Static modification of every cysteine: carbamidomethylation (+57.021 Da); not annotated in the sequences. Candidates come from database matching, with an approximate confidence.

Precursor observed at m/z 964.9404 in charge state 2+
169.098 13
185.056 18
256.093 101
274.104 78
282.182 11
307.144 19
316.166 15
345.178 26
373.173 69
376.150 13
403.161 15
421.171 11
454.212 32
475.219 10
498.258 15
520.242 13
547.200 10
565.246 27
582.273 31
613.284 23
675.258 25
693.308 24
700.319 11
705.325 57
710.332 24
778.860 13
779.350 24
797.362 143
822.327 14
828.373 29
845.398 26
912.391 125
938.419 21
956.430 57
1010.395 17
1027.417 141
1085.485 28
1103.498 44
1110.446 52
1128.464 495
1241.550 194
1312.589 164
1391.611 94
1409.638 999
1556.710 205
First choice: DSAVFPAITDDSQQFCK
Assignment confidence: near certain, 99%
Calculated monoisotopic mass: 1927.8622 Da
Error: +2.1 ppm
Intensity explained: 90%
Bonds covered: 13 of 16
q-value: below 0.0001
Observed mass: 1927.866 Da
Order not shown by the fragments: D1-A3, C16-K17
Peak assignments: 169.10 = internal-PA, 185.06 = b(2)-H2O, 256.09 = b(3)-H2O, 274.10 = b(3), 282.18 = internal-PAI, 307.14 = y(2), 316.17 = internal-FPA, 345.18 = a(4), 373.17 = b(4), 454.21 = y(3), 498.26 = internal-PAITD, 520.24 = b(5), 565.25 = y(4)-NH3, 582.27 = y(4), 613.28 = internal-PAITDD, 693.31 = y(5)-NH3, 705.33 = y(12)++, 710.33 = y(5), 778.86 = y(13)++, 779.35 = y(6)-H2O, 797.36 = y(6), 912.39 = y(7), 956.43 = precursor-NH3++, 1010.40 = y(8)-NH3, 1027.42 = y(8), 1110.45 = y(9)-H2O, 1128.46 = y(9), 1241.55 = y(10), 1312.59 = y(11), 1409.64 = y(12), 1556.71 = y(13)

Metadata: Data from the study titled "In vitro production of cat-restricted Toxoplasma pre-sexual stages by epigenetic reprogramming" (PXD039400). The study's record names Homo sapiens and Toxoplasma gondii RH. Recorded for this sample: strain: RH AP2XII-1 mAID / AP2XI-2 mAID; material: infected human foreskin fibroblast cells; genotype: AP2XII-1 and AP2XI-2 conditional double knockdown (auxin-inducible degron); treatment: indole-3-acetic acid (AP2 depletion); time: 48 h; medium: DMEM with 10% fetal bovine serum. Enzyme used for proteolysis: trypsin. The instrument used was Q Exactive HF.